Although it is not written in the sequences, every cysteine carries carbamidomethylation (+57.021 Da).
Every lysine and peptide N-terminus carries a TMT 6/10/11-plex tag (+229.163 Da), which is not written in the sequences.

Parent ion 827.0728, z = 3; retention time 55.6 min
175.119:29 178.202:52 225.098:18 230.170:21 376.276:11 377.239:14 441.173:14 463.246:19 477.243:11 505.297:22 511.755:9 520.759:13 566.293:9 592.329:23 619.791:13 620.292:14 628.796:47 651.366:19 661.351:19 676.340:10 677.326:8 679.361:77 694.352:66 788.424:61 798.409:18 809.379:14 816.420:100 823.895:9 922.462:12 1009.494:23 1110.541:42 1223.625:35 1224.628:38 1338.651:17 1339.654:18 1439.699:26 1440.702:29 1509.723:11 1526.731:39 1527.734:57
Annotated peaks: y1+ (175.119) | y4+ (566.293) | y5+ (694.352) | y6+ (809.379) | y7+ (922.462) | y8+ (1009.494) | y9+ (1110.541) | y10+ (1223.625) | y11+ (1338.651) | y12+ (1439.699) | y13+ (1526.731) | b1+ (377.239) | b2+ (505.297) | b3+ (592.329) | b4+ (679.361) | b5+ (816.420) | b6++ (477.243) | b7++ (520.759) | b9++ (628.796) | y5-H2O+ (676.340) | y5-NH3+ (677.326) | b4-H2O+ (661.351) | b5-H2O+ (798.409) | b7-H2O++ (511.755) | b9-H2O++ (619.791) | a4+ (651.366) | a5+ (788.424) | SH internal (225.098) | HSTD internal (441.173) | intact tag (230.170) | b9-H2O++ M+1 (620.292) | y10+ M+1 (1224.628) | y11+ M+1 (1339.654) | y12+ M+1 (1440.702) | y13+ M+1 (1527.734)
Best hit: FQSSHHSTDITSLDQYVER
Estimated probability: 99%
Runners-up: nothing close
Molecular formula: C104[13C]4H164N29[15N]O37; Theoretical neutral mass: 2478.1978 Da; Mass error: -0.5 ppm; Bond coverage: 16 of 18; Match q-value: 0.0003; Protein match: Endoplasmin (Hsp90b1, P08113); Protein positions: 512-530; Residues the ladder does not order: Y16-E18

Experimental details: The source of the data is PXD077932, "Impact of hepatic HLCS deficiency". Species: Mus musculus. Conditions of this sample: run type: fraction series; material: liver; genotype: Hlcs floxed; time: 24 h fasted; tmt mix: eGFP-injected control and iCre-injected Hlcs liver knockout; fraction: 14. The protein sample was treated with trypsin for digestion. The measurements used Orbitrap Fusion Lumos as the mass spectrometer and HCD for fragmentation.